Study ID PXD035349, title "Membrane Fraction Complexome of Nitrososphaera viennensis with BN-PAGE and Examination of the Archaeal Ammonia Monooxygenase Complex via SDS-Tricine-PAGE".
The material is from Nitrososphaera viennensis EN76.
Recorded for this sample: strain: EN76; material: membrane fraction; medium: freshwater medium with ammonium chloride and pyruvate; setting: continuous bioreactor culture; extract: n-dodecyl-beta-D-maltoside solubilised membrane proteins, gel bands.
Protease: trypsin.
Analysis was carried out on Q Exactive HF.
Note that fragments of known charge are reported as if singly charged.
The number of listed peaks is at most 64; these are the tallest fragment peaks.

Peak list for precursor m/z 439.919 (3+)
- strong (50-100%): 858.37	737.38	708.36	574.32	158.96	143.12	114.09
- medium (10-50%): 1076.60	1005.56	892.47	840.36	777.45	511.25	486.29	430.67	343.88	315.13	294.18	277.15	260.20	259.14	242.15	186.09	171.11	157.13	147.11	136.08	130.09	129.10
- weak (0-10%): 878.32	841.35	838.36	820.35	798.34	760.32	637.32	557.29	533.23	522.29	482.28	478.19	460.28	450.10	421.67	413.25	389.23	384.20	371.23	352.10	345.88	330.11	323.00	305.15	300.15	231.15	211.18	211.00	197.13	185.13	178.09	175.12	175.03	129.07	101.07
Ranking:
- AGLAIDYKPEIK | near certain
Modified residues: none
Formula: C61H100N14O18
Monoisotopic mass: 1316.7340 Da
Explained intensity: 24%
Bonds covered: 8 of 11
Organism: Nitrososphaera viennensis
Residues whose order the peaks leave open: A1-G2, Y7-K8, P9-E10
Fragment annotation: y1 147.11, y2 260.20, y4 486.29, y6 777.45, y7 892.47, y8 1005.56, y9 1076.60, b2 129.07, b3 242.15, y1-H2O 129.10, y1-NH3 130.09, y3-H2O 371.23, a2 101.07, int AID 300.15, immonium Y 136.08